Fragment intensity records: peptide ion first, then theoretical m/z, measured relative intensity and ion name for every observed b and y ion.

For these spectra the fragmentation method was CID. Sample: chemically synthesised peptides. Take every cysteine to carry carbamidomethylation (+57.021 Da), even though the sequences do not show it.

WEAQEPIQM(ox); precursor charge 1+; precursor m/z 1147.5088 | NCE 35
387.166 2 b3
407.196 2 y3
504.249 100 y4
515.225 2 b4
633.291 10 y5
644.267 9 b5
741.320 1 b6
761.350 5 y6
832.387 18 y7
854.404 23 b7
982.463 43 b8

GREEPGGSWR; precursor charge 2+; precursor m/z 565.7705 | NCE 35
175.119 5 y1
214.130 6 b2
330.167 4 y6++
343.172 8 b3
361.198 4 y2
385.675 2 b8++
448.230 2 y3
459.209 2 y8++
472.215 59 b4
478.715 2 b9++
505.252 3 y4
537.260 2 y9++
626.289 4 b6
659.326 100 y6
683.311 6 b7
770.343 17 b8
788.369 16 y7
917.411 20 y8
956.422 14 b9

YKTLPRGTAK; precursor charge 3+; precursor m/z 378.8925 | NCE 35
147.113 4 y1
292.166 14 b2
315.190 17 y6++
319.198 2 y3
371.732 10 y7++
393.213 1 b3
422.256 100 y8++
459.264 1 b8++
486.303 26 y9++
494.782 13 b9++
506.297 3 b4
629.373 9 y6

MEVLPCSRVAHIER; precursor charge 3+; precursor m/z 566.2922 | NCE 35
261.090 15 b2
360.159 14 b3
473.243 5 b4
484.275 1 y8++
536.768 1 b9++
554.305 6 y4
612.817 43 y10++
669.359 36 y11++
718.893 100 y12++
761.879 2 b13++
783.414 25 y13++

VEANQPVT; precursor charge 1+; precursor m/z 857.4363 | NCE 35
300.155 2 b3
316.187 8 y3
414.198 5 b4
444.245 5 y4
542.257 100 b5
558.288 5 y5
629.325 10 y6
639.310 6 b6
738.378 59 b7

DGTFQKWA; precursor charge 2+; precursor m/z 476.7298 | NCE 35
173.056 2 b2
274.103 12 b3
276.134 13 y2
340.182 4 y5++
390.706 13 y6++
404.229 18 y3
419.216 4 y7++
421.172 6 b4
432.206 100 b7++
532.288 21 y4
549.230 14 b5
677.325 17 b6
679.356 30 y5
780.404 3 y6
863.405 21 b7